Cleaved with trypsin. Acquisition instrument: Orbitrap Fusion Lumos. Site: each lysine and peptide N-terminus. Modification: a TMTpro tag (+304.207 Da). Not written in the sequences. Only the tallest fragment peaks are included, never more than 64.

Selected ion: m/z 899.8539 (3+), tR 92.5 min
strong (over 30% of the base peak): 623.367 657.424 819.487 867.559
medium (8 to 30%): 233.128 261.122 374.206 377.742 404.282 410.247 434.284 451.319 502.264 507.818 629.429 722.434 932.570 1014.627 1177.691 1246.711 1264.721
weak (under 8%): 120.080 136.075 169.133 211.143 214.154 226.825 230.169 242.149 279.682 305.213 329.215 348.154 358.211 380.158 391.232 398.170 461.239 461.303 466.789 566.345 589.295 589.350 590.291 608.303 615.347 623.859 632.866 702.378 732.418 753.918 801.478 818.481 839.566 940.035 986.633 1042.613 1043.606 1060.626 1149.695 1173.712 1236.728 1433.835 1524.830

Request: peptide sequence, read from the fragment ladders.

The neutral mass is 2696.540 Da for the 3+ precursor at m/z 899.8539.

The y series is read from the C-terminus and starts from water plus a proton (19.018):
y1 451.319: +432.301 = K(+304.21)
y2 566.345: +115.026 = D
y3 623.367: +57.022 = G
y4 722.434: +99.067 = V
y5 819.487: +97.053 = P
y6 932.570: +113.083 = L/I
y7 1060.626: +128.056 = Q
y8 1173.712: +113.086 = L/I
y10 1433.835: +260.123 = a gap (could be L/I + M(+15.99), or P + Y, in either order)
From the last y ion to the intact peptide (MH+): 1263.71 = an open gap

b series (read from the N-terminus; start 1.007, a proton):
b1 404.282: +403.275 = V with the terminal +304.21
b2 461.303: +57.021 = G
b4 657.424: +196.121 = a gap (could be P + V, in either order)
b6 867.559: +210.135 = a gap (could be L/I + P, in either order)
b7 1014.627: +147.068 = F
b8 1177.691: +163.064 = Y
b9 1264.721: +87.030 = S
b11 1524.830: +260.109 = a gap (could be L/I + M(+15.99), or P + Y, in either order)

These singly charged ions give only part of the sequence: VG{196.121}{210.135}FYS{260.109}LQLPVGDK. Mass does not tell L from I, so L stands for either.

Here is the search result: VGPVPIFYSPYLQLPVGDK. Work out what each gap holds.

196.121 Da is PV, whose residues add up to 196.121.
210.135 Da is PI, whose residues add up to 210.137.
260.109 Da is PY, whose residues add up to 260.116.
The peptide's calculated mass is 2696.544 Da.

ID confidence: 0.99
Identified fragments:
120.080 → immonium F
136.075 → immonium Y
211.143 → internal PI
214.154 → internal LQ-28
233.128 → internal PY-28
242.149 → internal LQ
261.122 → internal PY
305.213 → tag ion
348.154 → internal YSP
358.211 → internal PIF
374.206 → internal PYL
380.158 → internal FYS-18
398.170 → internal FYS
404.282 → b(1)
410.247 → y(5)^2+
451.319 → y(1)
461.239 → internal SPYL
461.303 → b(2)
466.789 → y(6)^2+
502.264 → internal PYLQ
566.345 → y(2)
608.303 → internal PIFYS
615.347 → internal PYLQL
623.367 → y(3)
629.429 → a(4)
657.424 → b(4)
722.434 → y(4)
801.478 → y(5)-18
819.487 → y(5)
839.566 → a(6)
867.559 → b(6)
932.570 → y(6)
986.633 → a(7)
1014.627 → b(7)
1042.613 → y(7)-18
1043.606 → y(7)-17
1060.626 → y(7)
1149.695 → a(8)
1173.712 → y(8)
1177.691 → b(8)
1236.728 → a(9)
1246.711 → b(9)-18
1264.721 → b(9)
1433.835 → y(10)
1524.830 → b(11)